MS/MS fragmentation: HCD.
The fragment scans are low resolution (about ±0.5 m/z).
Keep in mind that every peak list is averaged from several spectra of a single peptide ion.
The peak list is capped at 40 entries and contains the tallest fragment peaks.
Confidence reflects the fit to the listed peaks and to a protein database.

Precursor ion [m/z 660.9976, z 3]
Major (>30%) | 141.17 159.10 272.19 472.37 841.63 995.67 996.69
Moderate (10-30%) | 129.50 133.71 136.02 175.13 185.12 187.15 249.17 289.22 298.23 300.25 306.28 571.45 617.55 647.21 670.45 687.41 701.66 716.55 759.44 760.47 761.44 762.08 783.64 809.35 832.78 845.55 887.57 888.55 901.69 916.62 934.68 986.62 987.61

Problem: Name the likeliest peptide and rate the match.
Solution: LWC(cam)TQC(cam)HPDLVVPSLR
Estimated confidence: 0.99

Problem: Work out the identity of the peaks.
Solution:
mz,ion
175.13,y1
472.37,y4
571.45,y5
670.45,y6
783.64,y7
995.67,y9
761.44,y13++
841.63,y14++
934.68,y15++
300.25,b2
272.19,a2
159.10,W immonium
996.69,y9 isotope

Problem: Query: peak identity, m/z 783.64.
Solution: Ion: y7. m/z: 783.64. Corresponds to the last 7 residues (LVVPSLR), charge 1+.

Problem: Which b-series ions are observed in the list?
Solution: b2.

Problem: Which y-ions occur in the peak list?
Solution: y1, y4, y5, y6, y7, y9, y13, y14 and y15.